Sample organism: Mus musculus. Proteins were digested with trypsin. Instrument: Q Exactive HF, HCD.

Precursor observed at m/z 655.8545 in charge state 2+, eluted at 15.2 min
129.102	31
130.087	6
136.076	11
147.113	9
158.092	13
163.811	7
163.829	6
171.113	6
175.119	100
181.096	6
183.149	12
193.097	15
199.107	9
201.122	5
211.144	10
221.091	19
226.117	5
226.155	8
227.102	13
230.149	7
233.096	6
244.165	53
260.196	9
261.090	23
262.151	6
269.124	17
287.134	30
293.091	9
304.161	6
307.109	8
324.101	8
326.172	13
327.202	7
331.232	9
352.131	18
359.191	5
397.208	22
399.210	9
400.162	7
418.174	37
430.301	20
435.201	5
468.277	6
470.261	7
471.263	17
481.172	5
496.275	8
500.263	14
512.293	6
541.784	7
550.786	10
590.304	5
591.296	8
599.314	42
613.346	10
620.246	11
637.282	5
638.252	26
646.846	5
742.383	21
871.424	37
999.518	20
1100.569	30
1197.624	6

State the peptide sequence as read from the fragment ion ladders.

At charge 2+, a precursor m/z of 655.8545 gives a neutral mass of 1309.694 Da.

y series (read from the C-terminus; start 19.018, water plus a proton):
y1 175.119: +156.101 = R
y2 262.151: +87.032 = S
y3 399.210: +137.059 = H
y4 512.293: +113.083 = L/I
y5 613.346: +101.053 = T
y6 742.383: +129.037 = E
y7 871.424: +129.041 = E
y8 999.518: +128.094 = K
y9 1100.569: +101.051 = T
y10 1197.624: +97.055 = P
Step from the final y ion to the whole peptide (MH+): 113.08 = L/I

This spectrum was matched to LPTKEETIHSR, which has a computed mass of 1309.699 Da. The masses do not tell L from I, so that choice is not read from the ladders.

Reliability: 99%
Interpreted peaks: 158.092 y1-NH3; 175.119 y1; 183.149 a2; 211.144 b2; 262.151 y2; 327.202 int PTK; 359.191 int TKE; 399.210 y3; 500.263 y8 2+; 512.293 y4; 541.784 y9-H2O 2+; 550.786 y9 2+; 590.304 y10-H2O 2+; 599.314 y10 2+; 613.346 y5; 646.846 p-H2O 2+; 742.383 y6; 871.424 y7; 999.518 y8; 1100.569 y9; 1197.624 y10